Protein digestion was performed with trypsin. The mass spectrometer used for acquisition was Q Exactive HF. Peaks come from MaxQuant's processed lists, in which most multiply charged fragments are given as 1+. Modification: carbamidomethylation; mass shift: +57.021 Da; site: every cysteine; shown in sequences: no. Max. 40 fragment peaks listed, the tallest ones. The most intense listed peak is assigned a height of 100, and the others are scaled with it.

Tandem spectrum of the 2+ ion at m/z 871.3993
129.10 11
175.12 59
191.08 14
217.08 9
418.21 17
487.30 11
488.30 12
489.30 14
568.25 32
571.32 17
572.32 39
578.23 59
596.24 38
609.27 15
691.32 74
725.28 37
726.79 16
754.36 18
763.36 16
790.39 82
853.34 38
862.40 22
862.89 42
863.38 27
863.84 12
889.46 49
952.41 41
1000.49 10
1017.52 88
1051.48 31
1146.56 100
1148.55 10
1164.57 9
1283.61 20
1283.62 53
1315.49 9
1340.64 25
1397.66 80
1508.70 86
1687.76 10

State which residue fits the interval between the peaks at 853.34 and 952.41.
The distance between the peaks is 99.07, which fits the residue mass of valine (V), 99.07.

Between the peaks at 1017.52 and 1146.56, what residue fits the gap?
Peak-to-peak difference 129.04; matches glutamate (E), residue mass 129.04.

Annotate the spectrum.
175.12 -> y1 +R, 418.21 -> y3 +QD, 578.23 -> y4 +C, 691.32 -> y5 +L, 790.39 -> y6 +V, 889.46 -> y7 +V, 1017.52 -> y8 +Q, 1146.56 -> y9 +E, 1283.62 -> y10 +H, 1340.64 -> y11 +G, 1397.66 -> y12 +G, 763.36 -> y13++ +Q, 217.08 -> b2 +SE, 596.24 -> b6, 725.28 -> b7 +E, 853.34 -> b8 +Q, 952.41 -> b9 +V, 1051.48 -> b10 +V, 1164.57 -> b11 +L, 1000.49 -> y8-NH3, 1508.70 -> y13-NH3, 754.36 -> y13-H2O++, 568.25 -> a6, 862.40 -> precursor-H2O++, 862.89 -> precursor-NH3++

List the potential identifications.
SEQGGHEQVVLCQDR
Confidence in the match: 99%
Not ruled out: none found

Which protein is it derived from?
Valine dehydrogenase (vdh5, A0ABY3Z313), residues 21 to 35.

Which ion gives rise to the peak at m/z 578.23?
The ion at m/z 578.23 is y4, corresponding to the last 4 residues (CQDR), charge 1+.

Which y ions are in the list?
y1, y3, y4, y5, y6, y7, y8, y9, y10, y11, y12 and y13.